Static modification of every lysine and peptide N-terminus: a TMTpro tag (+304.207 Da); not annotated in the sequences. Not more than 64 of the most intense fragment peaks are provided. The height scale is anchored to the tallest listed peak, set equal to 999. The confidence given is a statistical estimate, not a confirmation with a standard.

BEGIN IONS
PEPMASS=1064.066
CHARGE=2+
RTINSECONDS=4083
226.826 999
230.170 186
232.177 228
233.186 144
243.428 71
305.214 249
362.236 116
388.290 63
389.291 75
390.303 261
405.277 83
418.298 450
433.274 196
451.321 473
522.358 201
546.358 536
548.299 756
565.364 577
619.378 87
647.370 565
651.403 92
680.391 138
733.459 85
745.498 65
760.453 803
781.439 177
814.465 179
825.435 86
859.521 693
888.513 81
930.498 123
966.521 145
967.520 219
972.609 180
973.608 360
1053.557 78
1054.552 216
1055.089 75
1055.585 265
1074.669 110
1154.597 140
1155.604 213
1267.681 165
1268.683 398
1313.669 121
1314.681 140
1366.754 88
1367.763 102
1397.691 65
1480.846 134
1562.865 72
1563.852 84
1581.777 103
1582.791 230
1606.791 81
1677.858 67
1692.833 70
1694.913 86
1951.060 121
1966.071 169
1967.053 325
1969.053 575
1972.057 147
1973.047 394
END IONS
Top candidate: IQPSGTFYDYEAK - almost certain
Modified residues: only the fixed ones
Formula: C86[13C]14H149N17[15N]4O29
Share of listed intensity explained: 20%
Cleavages seen: 8 of 12
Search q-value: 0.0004
Neutral mass: 2126.117 Da
Fragment assignments: 451.321 is y1+ +K; 522.358 is y2+ +A; 651.403 is y3+ +E; 814.465 is y4+ +Y; 1397.691 is y9+; 1581.777 is y11+ +PS; 418.298 is b1+ +I; 546.358 is b2+ +Q; 888.513 is b6+; 1313.669 is b9+ +FYD; 390.303 is a1+; 305.214 is intact tag; 1314.681 is b9+ isotope
Probable co-eluting peptide: GADVLVLTSGQTDNK (2+), giving 433.274 is b2+; 548.299 is b3+; 565.364 is y2+; 647.370 is b4+; 680.391 is y3+; 760.453 is b5+; 781.439 is y4+; 859.521 is b6+; 966.521 is y6+; 972.609 is b7+; 1053.557 is y7+; 1154.597 is y8+; 1267.681 is y9+; 1366.754 is y10+

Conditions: Protease used: trypsin. Measurements were performed with Orbitrap Fusion Lumos as the instrument.